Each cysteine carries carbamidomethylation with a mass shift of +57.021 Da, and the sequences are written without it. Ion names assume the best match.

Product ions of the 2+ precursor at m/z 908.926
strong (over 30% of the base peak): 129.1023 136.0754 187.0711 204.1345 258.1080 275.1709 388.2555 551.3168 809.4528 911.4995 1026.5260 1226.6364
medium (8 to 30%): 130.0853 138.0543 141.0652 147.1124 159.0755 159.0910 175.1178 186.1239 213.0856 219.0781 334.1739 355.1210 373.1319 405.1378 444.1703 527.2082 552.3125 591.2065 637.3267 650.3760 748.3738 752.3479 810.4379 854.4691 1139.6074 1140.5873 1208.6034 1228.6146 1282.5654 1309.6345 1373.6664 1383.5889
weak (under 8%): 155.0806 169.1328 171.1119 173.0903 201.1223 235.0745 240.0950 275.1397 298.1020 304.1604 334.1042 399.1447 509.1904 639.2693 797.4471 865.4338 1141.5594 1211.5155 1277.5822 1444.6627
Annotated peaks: {"147.1124": "y1 +K", "204.1345": "y2 +G", "275.1709": "y3 +A", "388.2555": "y4 +I", "551.3168": "y5 +Y", "650.3760": "y6 +V", "797.4471": "y7 +F", "854.4691": "y8 +G", "911.4995": "y9 +G", "1026.5260": "y10 +D", "1139.6074": "y11 +L", "1226.6364": "y12 +S", "1373.6664": "y13 +M(ox)", "187.0711": "b2 +GE", "258.1080": "b3 +A", "373.1319": "b4 +D", "444.1703": "b5 +A", "591.2065": "b6 +M(ox)", "129.1023": "y1-H2O", "130.0853": "y1-NH3", "186.1239": "y2-H2O", "240.0950": "b3-H2O", "355.1210": "b4-H2O", "527.2082": "b6-CH4SO", "159.0755": "a2", "201.1223": "internal SL", "219.0781": "internal AM(ox)", "235.0745": "internal M(ox)S", "334.1042": "internal DAM(ox)", "136.0754": "immonium Y"}
Candidate: GEADAM(ox)SLDGGFVYIAGK
ID confidence: very strong
PTMs: oxidation on M6 | Theoretical neutral mass: 1815.8349 Da | Intensity explained: 70% | Backbone bonds with an ion: 16 of 17 | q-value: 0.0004 | Source protein: Serotransferrin (TF, P02787) | Protein positions: 403-420 | Precursor neutral mass: 1815.837 Da | Termini: one end was not made by the enzyme | Residues whose order the peaks leave open: G1-E2

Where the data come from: In terms of species, the sample is from Homo sapiens. Conditions of this sample: material: wound fluid; clinical group: fingertip amputation wound; treatment: silicone finger cap. Protease for the digest: trypsin. Analysis was carried out on Q Exactive HF.